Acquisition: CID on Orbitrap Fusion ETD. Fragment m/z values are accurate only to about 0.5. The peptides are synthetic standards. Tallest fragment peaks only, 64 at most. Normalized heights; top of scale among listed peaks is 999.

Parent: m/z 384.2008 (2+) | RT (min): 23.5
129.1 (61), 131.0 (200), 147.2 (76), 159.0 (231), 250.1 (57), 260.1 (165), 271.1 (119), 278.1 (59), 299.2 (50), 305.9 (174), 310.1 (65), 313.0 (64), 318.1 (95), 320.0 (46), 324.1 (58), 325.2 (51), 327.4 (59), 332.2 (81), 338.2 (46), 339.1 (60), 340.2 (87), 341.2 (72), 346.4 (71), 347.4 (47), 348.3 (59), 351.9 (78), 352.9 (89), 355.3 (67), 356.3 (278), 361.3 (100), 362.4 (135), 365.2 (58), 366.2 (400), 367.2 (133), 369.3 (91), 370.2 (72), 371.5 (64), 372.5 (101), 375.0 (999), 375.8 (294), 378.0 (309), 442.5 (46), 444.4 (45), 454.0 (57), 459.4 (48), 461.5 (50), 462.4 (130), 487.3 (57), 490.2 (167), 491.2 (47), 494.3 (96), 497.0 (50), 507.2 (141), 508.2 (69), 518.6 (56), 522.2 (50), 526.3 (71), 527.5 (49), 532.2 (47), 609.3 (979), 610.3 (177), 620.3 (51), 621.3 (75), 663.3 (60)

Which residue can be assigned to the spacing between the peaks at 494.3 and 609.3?
The gap is 115.0, which matches aspartate (D), residue mass 115.0.

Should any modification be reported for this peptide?
No.

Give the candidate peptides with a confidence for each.
- SADSFIK | 90%

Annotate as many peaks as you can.
y1-H2O 129.1, a2 131.0, y1 147.2, b2 159.0, y2 260.1, precursor-H2O++ 375.0, b5-H2O 490.2, b5-H2O M+1 491.2, y4 494.3, y5 609.3, y5 M+1 610.3, b6 621.3, y6-NH3 663.3

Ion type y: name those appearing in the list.
y1, y2, y4 and y5.